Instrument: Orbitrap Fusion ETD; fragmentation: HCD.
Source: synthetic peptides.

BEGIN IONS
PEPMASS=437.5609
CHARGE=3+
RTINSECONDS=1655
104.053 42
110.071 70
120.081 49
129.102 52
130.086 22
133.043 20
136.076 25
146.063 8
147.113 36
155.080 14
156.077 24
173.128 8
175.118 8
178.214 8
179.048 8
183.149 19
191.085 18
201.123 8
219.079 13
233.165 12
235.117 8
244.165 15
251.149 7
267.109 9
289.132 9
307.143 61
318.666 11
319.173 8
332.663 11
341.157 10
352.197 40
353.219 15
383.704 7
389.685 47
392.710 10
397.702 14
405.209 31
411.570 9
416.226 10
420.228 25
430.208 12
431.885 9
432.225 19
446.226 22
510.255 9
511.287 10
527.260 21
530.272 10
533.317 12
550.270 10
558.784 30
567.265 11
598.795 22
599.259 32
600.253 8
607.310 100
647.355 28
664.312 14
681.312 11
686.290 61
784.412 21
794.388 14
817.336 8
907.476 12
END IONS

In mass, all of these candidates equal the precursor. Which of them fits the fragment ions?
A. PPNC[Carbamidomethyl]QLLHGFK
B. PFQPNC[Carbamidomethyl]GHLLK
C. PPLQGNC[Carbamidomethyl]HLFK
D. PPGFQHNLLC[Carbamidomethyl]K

The answer is D. Matched b and y fragment ions: 3 for A, 2 for B, 3 for C and 13 for D.

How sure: confident
What each peak is: 110.071: H immonium | 120.081: F immonium | 129.102: y1-H2O | 130.086: y1-NH3 | 133.043: C(cam) immonium | 147.113: y1 | 155.080: internal-PG | 289.132: y2-H2O | 307.143: y2 | 332.663: b6++ | 389.685: b7++ | 392.710: y6++ | 405.209: y10+++ | 420.228: y3 | 430.208: internal-PGFQ | 431.885: parent-NH3+++ | 446.226: b8++ | 527.260: b5 | 530.272: y8++ | 550.270: y9-NH3++ | 558.784: y9++ | 567.265: internal-PGFQH | 598.795: y10-NH3++ | 607.310: y10++ | 647.355: y5 | 681.312: internal-PGFQHN | 784.412: y6